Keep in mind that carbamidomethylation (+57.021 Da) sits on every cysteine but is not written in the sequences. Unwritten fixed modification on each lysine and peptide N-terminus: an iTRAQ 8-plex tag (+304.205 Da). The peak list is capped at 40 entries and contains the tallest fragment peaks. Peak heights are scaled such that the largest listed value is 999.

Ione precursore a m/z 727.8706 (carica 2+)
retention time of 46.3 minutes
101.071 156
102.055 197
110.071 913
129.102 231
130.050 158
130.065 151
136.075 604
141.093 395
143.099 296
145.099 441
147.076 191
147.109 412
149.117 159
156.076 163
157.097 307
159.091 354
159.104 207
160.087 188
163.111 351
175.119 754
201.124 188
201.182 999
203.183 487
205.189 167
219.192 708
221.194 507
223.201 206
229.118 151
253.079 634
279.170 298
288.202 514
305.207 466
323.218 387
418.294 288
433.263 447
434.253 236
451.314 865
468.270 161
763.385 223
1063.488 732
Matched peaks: imm Q at 101.07, y(2) at 279.17, b(1) at 433.26, b(4) at 763.39, b(7) at 1063.49
Call: QTNDGQDLFI [55%]

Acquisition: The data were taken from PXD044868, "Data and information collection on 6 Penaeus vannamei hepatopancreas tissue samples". The biological source of the sample is Penaeus vannamei. Experimental condition: material: hepatopancreas; treatment: white spot syndrome virus infection; time: 12 h post infection. The proteins were cleaved with trypsin. The instrument was Q Exactive HF.